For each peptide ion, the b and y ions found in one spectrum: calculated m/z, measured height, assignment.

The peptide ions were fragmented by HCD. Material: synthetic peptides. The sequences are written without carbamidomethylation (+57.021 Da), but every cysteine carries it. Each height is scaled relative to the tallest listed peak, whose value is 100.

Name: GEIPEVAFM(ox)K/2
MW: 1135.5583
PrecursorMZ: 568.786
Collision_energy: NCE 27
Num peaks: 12
187.071 19 b2
294.148 2 y2
300.155 9 b3
397.208 1 b4
419.212 100 y7^2+
441.217 3 y3
475.754 12 y8^2+
512.254 5 y4
611.322 7 y5
740.365 4 y6
837.417 73 y7
950.502 3 y8

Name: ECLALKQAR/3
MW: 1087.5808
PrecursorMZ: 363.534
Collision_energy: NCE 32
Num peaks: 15
175.119 27 y1
246.156 21 y2
251.658 25 y4^2+
290.081 5 b2
308.200 29 y5^2+
343.719 40 y6^2+
358.194 2 b6^2+
374.215 82 y3
400.261 14 y7^2+
403.165 2 b3
480.276 3 y8^2+
502.310 100 y4
615.394 38 y5
686.431 27 y6
799.515 2 y7

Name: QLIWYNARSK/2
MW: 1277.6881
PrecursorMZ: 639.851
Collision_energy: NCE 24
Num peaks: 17
147.113 3 y1
234.145 7 y2
242.150 54 b2
355.234 42 b3
390.246 2 y3
461.283 3 y4
462.738 16 y7^2+
519.280 30 y8^2+
541.313 8 b4
566.799 11 b9^2+
575.326 25 y5
575.822 10 y9^2+
704.377 2 b5
738.389 55 y6
924.469 100 y7
1037.553 64 y8
1045.558 6 b8

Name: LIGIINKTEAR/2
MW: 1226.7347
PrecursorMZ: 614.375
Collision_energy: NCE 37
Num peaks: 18
175.119 13 y1
227.175 30 b2
246.156 31 y2
284.197 59 b3
359.696 6 y6^2+
375.199 5 y3
397.281 6 b4
416.238 10 y7^2+
472.780 5 y8^2+
476.246 19 y4
501.291 18 y9^2+
557.833 10 y10^2+
604.341 20 y5
718.384 58 y6
831.468 72 y7
944.552 8 y8
1001.574 100 y9
1114.658 5 y10

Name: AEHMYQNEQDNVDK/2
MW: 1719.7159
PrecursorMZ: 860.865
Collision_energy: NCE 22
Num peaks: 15
147.113 4 y1
262.140 6 y2
338.146 25 b3
469.186 24 b4
475.251 18 y4
632.250 21 b5
718.337 5 y6
760.308 13 b6
760.825 100 y12^2+
961.422 12 y8
1089.481 17 y9
1246.479 15 b10
1252.544 26 y10
1383.584 21 y11
1574.618 6 b13

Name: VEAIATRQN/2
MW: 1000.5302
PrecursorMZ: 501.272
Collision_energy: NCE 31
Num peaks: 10
133.061 35 y1
229.118 84 b2
300.155 51 b3
413.239 5 b4
417.220 4 y3
518.268 32 y4
589.305 96 y5
702.389 42 y6
773.426 100 y7
902.469 13 y8

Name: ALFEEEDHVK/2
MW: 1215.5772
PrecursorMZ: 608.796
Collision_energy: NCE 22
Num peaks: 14
147.113 8 y1
185.128 28 b2
246.181 5 y2
332.197 10 b3
383.240 5 y3
461.239 8 b4
498.267 5 y4
516.735 100 y8^2+
573.277 13 y9^2+
627.310 8 y5
756.352 13 y6
885.395 15 y7
1032.463 23 y8
1070.479 3 b9

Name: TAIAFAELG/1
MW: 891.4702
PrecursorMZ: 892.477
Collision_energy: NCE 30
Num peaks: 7
173.092 43 b2
189.123 11 y2
286.176 100 b3
357.213 92 b4
504.282 42 b5
575.319 64 b6
704.361 61 b7

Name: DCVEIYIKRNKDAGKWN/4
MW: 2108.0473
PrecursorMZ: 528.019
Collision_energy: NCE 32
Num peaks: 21
133.061 82 y1
276.065 45 b2
319.140 8 y2
375.133 3 b3
443.918 3 y11^3+
498.272 18 y12^3+
504.176 3 b4
504.257 4 y4
535.967 35 y13^3+
544.783 5 y9^2+
575.294 8 y5
578.981 69 y14^3+
608.831 16 y10^2+
612.004 100 y15^3+
617.260 1 b5
659.672 5 b16^3+
665.373 24 y11^2+
690.321 4 y6
746.905 29 y12^2+
803.447 21 y13^2+
867.968 9 y14^2+

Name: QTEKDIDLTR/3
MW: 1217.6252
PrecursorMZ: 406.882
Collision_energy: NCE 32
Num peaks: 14
175.119 44 y1
244.129 4 b4^2+
276.167 46 y2
389.251 83 y3
430.745 4 y7^2+
472.240 3 b8^2+
487.251 7 b4
504.278 100 y4
545.791 2 y9^2+
602.278 6 b5
617.362 22 y5
715.362 2 b6
732.389 29 y6
860.484 6 y7

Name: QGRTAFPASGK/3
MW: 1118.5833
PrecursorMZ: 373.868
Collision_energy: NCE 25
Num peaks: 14
147.113 7 y1
204.134 9 y2
230.132 66 y5^2+
257.640 5 b5^2+
291.166 30 y3
303.666 4 y6^2+
362.203 29 y4
379.701 2 b7^2+
459.256 100 y5
487.246 4 b10^2+
496.270 14 y10^2+
514.273 30 b5
606.325 3 y6
661.342 22 b6

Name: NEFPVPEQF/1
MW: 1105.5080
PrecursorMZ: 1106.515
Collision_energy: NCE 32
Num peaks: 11
166.086 5 y1
244.093 34 b2
294.145 38 y2
391.161 46 b3
423.187 4 y3
488.214 15 b4
520.240 100 y4
587.282 2 b5
619.309 4 y5
716.361 8 y6
863.430 3 y7